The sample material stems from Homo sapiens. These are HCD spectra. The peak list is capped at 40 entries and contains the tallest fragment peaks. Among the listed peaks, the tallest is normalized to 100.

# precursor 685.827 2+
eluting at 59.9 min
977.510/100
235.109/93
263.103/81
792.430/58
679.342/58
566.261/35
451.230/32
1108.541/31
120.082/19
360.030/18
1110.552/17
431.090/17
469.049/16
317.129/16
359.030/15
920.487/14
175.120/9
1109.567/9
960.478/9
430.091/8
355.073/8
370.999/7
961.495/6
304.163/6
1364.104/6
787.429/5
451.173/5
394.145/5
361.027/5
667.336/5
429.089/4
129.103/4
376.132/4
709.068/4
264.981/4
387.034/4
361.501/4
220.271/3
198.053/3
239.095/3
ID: N(deam)FMGQLLDFER (confidence 99%)
PTMs: deamidation on N1
Theoretical neutral mass: 1369.6336 Da
Annotation: 120.082 F immonium; 175.120 y1; 235.109 a2; 263.103 b2; 304.163 y2; 317.129 internal MGQ; 376.132 b3-H2O; 394.145 b3; 451.173 b4; 451.230 y3; 566.261 y4; 679.342 y5; 792.430 y6; 920.487 y7; 960.478 y8-NH3; 977.510 y8; 1108.541 y9